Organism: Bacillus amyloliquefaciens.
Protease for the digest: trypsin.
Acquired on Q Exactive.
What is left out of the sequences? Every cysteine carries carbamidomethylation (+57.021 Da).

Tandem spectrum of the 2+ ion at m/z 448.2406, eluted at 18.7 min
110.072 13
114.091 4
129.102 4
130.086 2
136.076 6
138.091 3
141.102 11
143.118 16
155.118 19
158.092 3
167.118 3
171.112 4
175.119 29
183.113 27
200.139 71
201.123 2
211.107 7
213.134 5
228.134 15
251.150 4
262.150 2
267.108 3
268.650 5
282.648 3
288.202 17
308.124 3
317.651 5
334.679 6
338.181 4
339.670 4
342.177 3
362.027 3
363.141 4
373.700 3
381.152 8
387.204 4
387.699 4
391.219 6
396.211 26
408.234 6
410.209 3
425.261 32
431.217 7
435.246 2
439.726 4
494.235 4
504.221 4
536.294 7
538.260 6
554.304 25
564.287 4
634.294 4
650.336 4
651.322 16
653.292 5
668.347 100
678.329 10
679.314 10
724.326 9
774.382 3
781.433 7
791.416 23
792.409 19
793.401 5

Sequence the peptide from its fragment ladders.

Neutral precursor mass: 894.467 Da, from m/z 448.2406 at charge 2+.

y series, C-terminal residue first, counted from water plus a proton (19.018):
y1 175.119: +156.101 = R
y2 288.202: +113.083 = L/I
y3 425.261: +137.059 = H
y4 554.304: +129.043 = E
y5 668.347: +114.043 = N
y6 781.433: +113.086 = L/I
Beyond the last y ion, up to the whole peptide (MH+): 114.04 = N

Beginning at a proton (1.007), read the b ions from the N-terminus:
b2 228.134: +227.127 = tentatively A + R, or L/I + N, or Q + V, order unknown
b3 342.177: +114.043 = N

The matched peptide is NLNEHLR, calculated mass 894.467 Da. Telling L from I takes more than these masses.

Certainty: secure
Fragment ions:
175.119	y1
288.202	y2
425.261	y3
554.304	y4
668.347	y5
334.679	y5++
781.433	y6
391.219	y6++
228.134	b2
342.177	b3
158.092	y1-NH3
408.234	y3-NH3
536.294	y4-H2O
268.650	y4-H2O++
650.336	y5-H2O
651.322	y5-NH3
211.107	b2-NH3
200.139	a2
439.726	precursor-NH3++
251.150	int. HL
267.108	int. EH
363.141	int. NEH-H2O
381.152	int. NEH
494.235	int. LNEH
110.072	imm. H